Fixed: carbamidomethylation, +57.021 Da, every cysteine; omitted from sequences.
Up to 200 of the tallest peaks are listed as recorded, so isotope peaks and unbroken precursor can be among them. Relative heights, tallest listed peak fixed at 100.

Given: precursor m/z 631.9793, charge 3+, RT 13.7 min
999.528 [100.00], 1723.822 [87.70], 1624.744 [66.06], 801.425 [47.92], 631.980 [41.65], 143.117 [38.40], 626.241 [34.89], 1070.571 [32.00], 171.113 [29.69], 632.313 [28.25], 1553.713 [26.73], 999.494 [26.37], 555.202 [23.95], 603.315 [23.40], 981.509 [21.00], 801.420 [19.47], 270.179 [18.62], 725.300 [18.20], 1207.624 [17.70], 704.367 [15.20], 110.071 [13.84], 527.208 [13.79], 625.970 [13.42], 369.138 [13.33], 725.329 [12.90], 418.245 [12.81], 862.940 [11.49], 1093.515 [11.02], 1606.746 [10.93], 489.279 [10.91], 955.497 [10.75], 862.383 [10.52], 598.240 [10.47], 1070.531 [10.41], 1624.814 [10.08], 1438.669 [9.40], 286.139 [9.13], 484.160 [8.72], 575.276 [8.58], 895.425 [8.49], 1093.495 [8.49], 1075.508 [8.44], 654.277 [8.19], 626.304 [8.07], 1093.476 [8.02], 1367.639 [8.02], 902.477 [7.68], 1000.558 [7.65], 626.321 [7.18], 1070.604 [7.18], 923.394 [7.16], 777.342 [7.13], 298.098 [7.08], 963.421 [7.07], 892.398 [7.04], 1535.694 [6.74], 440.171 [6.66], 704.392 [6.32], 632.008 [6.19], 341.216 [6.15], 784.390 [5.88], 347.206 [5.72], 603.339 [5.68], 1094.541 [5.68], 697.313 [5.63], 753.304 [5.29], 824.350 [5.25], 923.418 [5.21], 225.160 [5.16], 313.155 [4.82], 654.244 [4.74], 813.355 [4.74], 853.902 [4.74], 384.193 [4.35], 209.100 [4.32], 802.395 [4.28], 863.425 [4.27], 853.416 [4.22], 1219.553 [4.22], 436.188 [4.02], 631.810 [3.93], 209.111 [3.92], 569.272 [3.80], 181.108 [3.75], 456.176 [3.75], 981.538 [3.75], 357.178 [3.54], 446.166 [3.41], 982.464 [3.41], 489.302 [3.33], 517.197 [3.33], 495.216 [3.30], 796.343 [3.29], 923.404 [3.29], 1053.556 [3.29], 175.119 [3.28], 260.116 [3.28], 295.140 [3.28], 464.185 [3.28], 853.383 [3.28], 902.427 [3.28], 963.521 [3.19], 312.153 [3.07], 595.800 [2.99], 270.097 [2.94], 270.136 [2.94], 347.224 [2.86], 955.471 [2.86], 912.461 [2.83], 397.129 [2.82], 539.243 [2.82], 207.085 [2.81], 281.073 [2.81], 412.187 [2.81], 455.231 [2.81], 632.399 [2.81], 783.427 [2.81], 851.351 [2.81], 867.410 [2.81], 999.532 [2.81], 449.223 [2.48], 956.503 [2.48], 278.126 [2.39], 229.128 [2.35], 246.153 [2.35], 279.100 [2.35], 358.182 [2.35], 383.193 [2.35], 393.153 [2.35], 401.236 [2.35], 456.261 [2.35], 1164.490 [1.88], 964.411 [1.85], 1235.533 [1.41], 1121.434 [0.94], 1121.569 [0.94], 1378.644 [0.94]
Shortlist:
1. AVVADACHAPTPTNAATAR [99%]
Modified residues: only the fixed ones | Formula: C78H128N26O27S | Theoretical neutral mass: 1892.9163 Da | Cleavages seen: 17 of 18 | Residues the ladder does not order: A1-V2
Annotation: y1+ 175.119 | y2+ 246.153 | y3+ 347.206 | y4+ 418.245 | y5+ 489.279 | y6+ 603.315 | y7+ 704.367 | y8+ 801.420 | y9+ 902.477 | y10+ 999.528 | y11+ 1070.571 | y12+ 1207.624 | y13+ 1367.639 | y14+ 1438.669 | y15+ 1553.713 | y15++ 777.342 | y16+ 1624.744 | y17+ 1723.822 | y17++ 862.383 | y17+++ 575.276 | b2+ 171.113 | b3+ 270.179 | b4+ 341.216 | b5+ 456.261 | b8+ 824.350 | b9+ 895.425 | b11+ 1093.515 | b12++ 595.800 | y2-NH3+ 229.128 | y8-H2O+ 783.427 | y8-NH3+ 784.390 | y10-H2O+ 981.509 | y10-NH3+ 982.464 | y11-NH3+ 1053.556 | y15-H2O+ 1535.694 | y16-H2O+ 1606.746 | y17-H2O++ 853.416 | y17-NH3++ 853.902 | b11-H2O+ 1075.508 | a2+ 143.117 | a9+ 867.410 | precursor-H2O+++ 625.970 | precursor-NH3+++ 626.321 | precursor+++ 631.980 | HA-CO internal 181.108 | HA internal 209.100 | CH-CO internal 270.097 | VAD internal 286.139 | PTN-H2O internal 295.140 | CH internal 298.098 | PTN internal 313.155 | VADA internal 357.178 | ACH internal 369.138 | PTNA internal 384.193 | ACHA internal 440.171 | PTNAA internal 455.231 | DACH internal 484.160 | immonium H 110.071 | precursor-H2O+++ isotope 626.304 | precursor+++ isotope 632.313

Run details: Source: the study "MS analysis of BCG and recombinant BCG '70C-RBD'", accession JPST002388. Protease: trypsin. Measurements were performed with TripleTOF 5600 as the instrument.